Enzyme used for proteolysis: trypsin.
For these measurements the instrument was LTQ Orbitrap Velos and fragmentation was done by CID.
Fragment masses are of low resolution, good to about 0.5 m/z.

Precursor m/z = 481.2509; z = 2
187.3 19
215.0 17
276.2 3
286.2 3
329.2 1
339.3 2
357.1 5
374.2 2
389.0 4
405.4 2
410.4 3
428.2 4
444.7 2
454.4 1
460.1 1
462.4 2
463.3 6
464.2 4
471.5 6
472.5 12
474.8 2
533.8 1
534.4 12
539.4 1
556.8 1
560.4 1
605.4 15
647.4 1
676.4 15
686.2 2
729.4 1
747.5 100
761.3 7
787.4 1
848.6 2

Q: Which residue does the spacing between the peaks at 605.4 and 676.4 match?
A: The spacing comes out at 71.0. That corresponds to alanine (A), residue mass 71.0.

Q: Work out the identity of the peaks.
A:
a(2): 187.3
b(2): 215.0
y(2): 276.2
b(3): 286.2
b(4): 357.1
y(7)(2+): 374.2
y(3): 405.4
b(5)-H2O: 410.4
b(5): 428.2
parent-H2O(2+): 472.5
y(4): 534.4
y(5): 605.4
y(6): 676.4
b(7): 686.2
y(7): 747.5

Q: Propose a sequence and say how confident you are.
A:
1. TIAAAEETR (confidence 0.99)

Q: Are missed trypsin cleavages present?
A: No, none.

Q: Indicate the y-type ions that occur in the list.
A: y2, y3, y4, y5, y6 and y7.